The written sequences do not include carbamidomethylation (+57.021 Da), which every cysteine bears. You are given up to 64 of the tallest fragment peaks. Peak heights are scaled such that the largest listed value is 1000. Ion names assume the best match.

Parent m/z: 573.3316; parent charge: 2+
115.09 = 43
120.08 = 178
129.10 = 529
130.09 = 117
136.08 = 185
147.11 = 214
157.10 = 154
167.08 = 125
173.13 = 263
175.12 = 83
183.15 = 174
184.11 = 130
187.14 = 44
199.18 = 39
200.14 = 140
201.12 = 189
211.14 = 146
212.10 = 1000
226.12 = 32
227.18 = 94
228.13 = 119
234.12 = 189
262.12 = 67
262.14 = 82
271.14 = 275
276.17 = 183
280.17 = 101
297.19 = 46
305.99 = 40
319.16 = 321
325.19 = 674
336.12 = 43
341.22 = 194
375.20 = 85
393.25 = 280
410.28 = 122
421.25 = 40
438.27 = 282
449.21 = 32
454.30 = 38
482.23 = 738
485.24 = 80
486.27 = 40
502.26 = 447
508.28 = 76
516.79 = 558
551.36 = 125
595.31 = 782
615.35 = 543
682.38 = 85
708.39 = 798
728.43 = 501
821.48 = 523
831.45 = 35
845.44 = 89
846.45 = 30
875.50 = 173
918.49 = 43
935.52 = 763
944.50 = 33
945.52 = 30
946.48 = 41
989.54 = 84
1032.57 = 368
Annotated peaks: 147.11 -> y_1 +K, 262.14 -> y_2 +D, 319.16 -> y_3 +G, 482.23 -> y_4 +Y, 595.31 -> y_5 +I, 708.39 -> y_6 +I, 821.48 -> y_7 +I, 935.52 -> y_8 +N, 1032.57 -> y_9 +P, 516.79 -> y_9^2, 211.14 -> b_2 +IP, 325.19 -> b_3 +N, 438.27 -> b_4 +I, 551.36 -> b_5 +I, 129.10 -> y_1-H2O, 130.09 -> y_1-NH3, 918.49 -> y_8-NH3, 508.28 -> y_9-NH3^2, 421.25 -> b_4-NH3, 183.15 -> a_2, 297.19 -> a_3, 410.28 -> a_4, 184.11 -> internal PN-CO, 199.18 -> internal II-CO, 200.14 -> internal NI-CO, 212.10 -> internal PN, 227.18 -> internal II, 228.13 -> internal NI, 336.12 -> internal YGD, 341.22 -> internal NII, 449.21 -> internal IYGD, 136.08 -> imm(Y)
Best match: IPNIIIYGDK (99%)
Precursor error: -0.5 ppm
Intensity explained: 67%
Bonds covered: 9 of 9
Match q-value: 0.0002
Measured neutral mass: 1144.649 Da
Order not fixed by the main ion series: none
Probable second peptide in the scan: GVNFIIPETR, charge 2, m/z 573.32; its peaks: 157.10 -> b_2, 175.12 -> y_1, 271.14 -> b_3, 276.17 -> y_2, 502.26 -> y_4, 615.35 -> y_5, 728.43 -> y_6, 875.50 -> y_7, 989.54 -> y_8

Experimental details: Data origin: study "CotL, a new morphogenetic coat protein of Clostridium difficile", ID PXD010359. Sample origin: Clostridioides difficile 630. Experimental condition: strain: 630; material: spores; extract: total spore proteins, urea 8 M. Protein digestion was performed with trypsin. Mass spectrometer Q Exactive HF, fragmentation HCD.